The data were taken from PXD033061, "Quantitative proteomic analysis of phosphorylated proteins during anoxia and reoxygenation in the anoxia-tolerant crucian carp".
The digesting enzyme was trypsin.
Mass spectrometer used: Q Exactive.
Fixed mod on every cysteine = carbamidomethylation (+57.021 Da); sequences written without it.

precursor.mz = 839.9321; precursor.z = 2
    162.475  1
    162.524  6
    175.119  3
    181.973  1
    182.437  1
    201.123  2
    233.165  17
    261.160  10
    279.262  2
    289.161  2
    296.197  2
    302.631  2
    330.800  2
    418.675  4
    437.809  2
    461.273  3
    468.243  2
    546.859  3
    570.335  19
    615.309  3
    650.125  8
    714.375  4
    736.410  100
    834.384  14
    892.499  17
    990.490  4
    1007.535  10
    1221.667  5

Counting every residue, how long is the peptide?
15 residues in total.

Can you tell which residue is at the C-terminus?
Arginine (R).

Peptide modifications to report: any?
Yes (phosphorylation on S10).

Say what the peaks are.
736.41 -> y7-H3PO4, 570.34 -> y5, 892.50 -> y9-H3PO4, 233.17 -> a2, 834.38 -> y7, 1007.54 -> y10-H3PO4, 261.16 -> b2, 990.49 -> y9, 461.27 -> b4, 175.12 -> y1, 289.16 -> y2, 201.12 -> int(VT)

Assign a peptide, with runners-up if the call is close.
FIVTLDGVPS(ph)PLANR 99%

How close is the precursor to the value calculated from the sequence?
Theoretical m/z = 839.9318, thus error = +0.3 ppm.

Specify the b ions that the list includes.
b2 and b4.